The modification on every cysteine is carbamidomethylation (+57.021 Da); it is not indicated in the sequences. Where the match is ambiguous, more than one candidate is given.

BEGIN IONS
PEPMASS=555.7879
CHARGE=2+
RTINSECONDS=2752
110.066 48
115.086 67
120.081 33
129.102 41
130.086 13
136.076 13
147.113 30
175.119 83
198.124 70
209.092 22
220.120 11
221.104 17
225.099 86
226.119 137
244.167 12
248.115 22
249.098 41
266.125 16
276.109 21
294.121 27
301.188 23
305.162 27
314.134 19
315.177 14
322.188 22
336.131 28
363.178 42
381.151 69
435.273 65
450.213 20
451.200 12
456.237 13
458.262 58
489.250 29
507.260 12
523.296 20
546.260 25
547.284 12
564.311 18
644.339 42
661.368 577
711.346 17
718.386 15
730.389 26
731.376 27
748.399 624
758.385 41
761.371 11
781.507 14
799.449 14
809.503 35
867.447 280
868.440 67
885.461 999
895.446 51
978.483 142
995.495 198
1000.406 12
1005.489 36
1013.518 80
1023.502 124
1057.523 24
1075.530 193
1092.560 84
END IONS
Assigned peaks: 175.12 y1 +R | 322.19 y2 +F | 435.27 y3 +I | 564.31 y4 +E | 661.37 y5 +P | 748.40 y6 +S | 885.46 y7 +H | 1013.52 y8 +Q | 507.26 y8++ | 226.12 b2 +PQ | 363.18 b3 +H | 450.21 b4 +S | 305.16 y2-NH3 | 644.34 y5-NH3 | 730.39 y6-H2O | 731.38 y6-NH3 | 867.45 y7-H2O | 868.44 y7-NH3 | 209.09 b2-NH3 | 198.12 a2 | 225.10 int(HS) | 266.13 int(QH) | 314.13 int(SPE) | 120.08 imm(F)
Potential peptides:
1. PQHSPEIFR | 99%
Mods: none
Mass error: -0.5 ppm
Backbone bonds with an ion: 8 of 8
Protein match: Uncharacterized protein (g.15095, A0A1B6FW22)
Residues: 79-87
Precursor neutral mass: 1109.561 Da
Residues the ladder does not order: none

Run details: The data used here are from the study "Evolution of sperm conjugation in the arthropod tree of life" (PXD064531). The sample: organism: Cuerna striata; material: spermatostyles (pooled from several males); extract: SDS-PAGE gel slice, in-gel tryptic digest; fraction: gel slice 2. The peptides come from proteins digested with trypsin. Measured on Orbitrap Fusion Lumos.